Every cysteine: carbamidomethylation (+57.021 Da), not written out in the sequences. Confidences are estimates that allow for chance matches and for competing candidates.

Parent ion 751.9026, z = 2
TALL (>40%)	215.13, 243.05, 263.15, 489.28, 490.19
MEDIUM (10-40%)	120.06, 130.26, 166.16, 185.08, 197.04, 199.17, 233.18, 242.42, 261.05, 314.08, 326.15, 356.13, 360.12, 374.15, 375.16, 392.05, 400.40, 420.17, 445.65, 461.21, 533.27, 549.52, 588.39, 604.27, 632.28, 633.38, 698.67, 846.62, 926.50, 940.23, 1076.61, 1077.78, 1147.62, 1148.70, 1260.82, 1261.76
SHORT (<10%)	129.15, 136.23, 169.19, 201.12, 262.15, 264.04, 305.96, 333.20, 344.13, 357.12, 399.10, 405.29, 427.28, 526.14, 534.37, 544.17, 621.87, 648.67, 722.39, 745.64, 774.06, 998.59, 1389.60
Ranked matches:
#1 IELADDTLVISGEK (99%)
Share of listed intensity explained: 43%; Bonds covered: 10 of 13; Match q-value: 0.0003; Measured neutral mass: 1501.791 Da; Residues the ladder does not order: G12-K14
Fragment matches: 129.15: y1-H2O+; 215.13: a2+; 243.05: b2+; 333.20: y3+; 356.13: b3+; 357.12: b3+ 13C; 399.10: a4+; 420.17: y4+; 427.28: b4+; 533.27: y5+; 534.37: y5+ 13C; 632.28: y6+; 633.38: y6+ 13C; 745.64: y7+; 846.62: y8+; 1076.61: y10+; 1077.78: y10+ 13C; 1147.62: y11+; 1148.70: y11+ 13C; 1260.82: y12+; 1261.76: y12+ 13C; 1389.60: y13+

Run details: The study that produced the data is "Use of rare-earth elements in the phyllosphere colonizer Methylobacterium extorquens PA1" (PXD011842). The sample comes from Methylorubrum extorquens PA1. Sample details: strain: PA1; material: bacterial cells. Protein digestion was performed with trypsin. Acquisition details: instrument Orbitrap Fusion, fragmentation HCD. Fragment m/z values are accurate only to about 0.5.